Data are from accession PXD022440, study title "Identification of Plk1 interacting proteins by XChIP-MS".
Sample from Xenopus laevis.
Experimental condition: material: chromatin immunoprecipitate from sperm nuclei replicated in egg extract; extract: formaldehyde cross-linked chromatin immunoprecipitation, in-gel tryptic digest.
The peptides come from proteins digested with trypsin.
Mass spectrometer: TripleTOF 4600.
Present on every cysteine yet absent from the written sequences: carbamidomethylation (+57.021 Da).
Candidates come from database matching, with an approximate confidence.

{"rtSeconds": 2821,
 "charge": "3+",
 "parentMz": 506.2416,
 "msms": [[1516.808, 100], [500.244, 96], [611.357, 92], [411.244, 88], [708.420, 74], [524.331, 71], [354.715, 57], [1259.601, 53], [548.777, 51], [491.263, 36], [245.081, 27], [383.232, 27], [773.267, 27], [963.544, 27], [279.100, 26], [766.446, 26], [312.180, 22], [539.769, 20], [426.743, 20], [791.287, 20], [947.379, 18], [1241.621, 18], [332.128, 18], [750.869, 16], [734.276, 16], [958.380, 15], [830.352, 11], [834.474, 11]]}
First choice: QEYDESGPSIVHR
Posterior probability: 99%
Modified residues: none
Calculated mass: 1515.6954 Da
Bond coverage: 10 of 12
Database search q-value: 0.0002
Order not shown by the fragments: Q1-E2, H12-R13
Identified fragments: 500.244 [parent-H2O^3+], 611.357 [y5], 411.244 [y3], 708.420 [y6], 524.331 [y4], 354.715 [y6^2+], 1259.601 [y11], 548.777 [y10^2+], 491.263 [y9^2+], 245.081 [internal DE], 383.232 [y7^2+], 279.100 [internal YD], 312.180 [y2], 539.769 [y10-H2O^2+], 426.743 [y8^2+], 791.287 [b7-H2O], 1241.621 [y11-H2O], 734.276 [b6-H2O], 834.474 [y8-H2O]